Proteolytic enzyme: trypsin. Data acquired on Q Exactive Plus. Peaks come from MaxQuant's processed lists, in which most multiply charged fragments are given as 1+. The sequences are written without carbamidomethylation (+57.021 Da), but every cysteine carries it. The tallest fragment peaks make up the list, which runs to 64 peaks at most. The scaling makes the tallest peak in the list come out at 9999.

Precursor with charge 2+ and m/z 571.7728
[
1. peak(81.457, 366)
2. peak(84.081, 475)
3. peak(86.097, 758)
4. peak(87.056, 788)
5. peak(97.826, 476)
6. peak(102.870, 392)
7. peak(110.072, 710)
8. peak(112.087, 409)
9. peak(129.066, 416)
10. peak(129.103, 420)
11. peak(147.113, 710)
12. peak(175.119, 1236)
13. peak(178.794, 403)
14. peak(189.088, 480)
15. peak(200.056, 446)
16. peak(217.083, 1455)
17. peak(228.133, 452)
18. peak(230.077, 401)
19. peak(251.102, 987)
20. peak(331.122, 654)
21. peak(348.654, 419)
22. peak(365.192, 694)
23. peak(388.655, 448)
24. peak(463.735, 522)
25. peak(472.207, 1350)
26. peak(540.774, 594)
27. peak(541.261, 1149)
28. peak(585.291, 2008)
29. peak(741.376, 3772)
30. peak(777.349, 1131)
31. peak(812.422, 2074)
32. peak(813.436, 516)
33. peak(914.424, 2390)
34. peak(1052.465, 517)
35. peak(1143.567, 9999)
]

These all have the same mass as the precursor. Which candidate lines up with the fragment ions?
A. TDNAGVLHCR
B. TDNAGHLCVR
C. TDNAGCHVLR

A, that is, TDNAGVLHCR. Matched b and y ions: 8 for A, 6 for B and 6 for C.

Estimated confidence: high
Assignments: 86.097 -> imm L/I; 87.056 -> imm N; 110.072 -> imm H; 112.087 -> imm R-NH3; 175.119 -> y1; 189.088 -> a2; 217.083 -> b2; 228.133 -> internal AGV; 331.122 -> b3; 463.735 -> y8 2+; 472.207 -> y3; 585.291 -> y4; 741.376 -> y6; 812.422 -> y7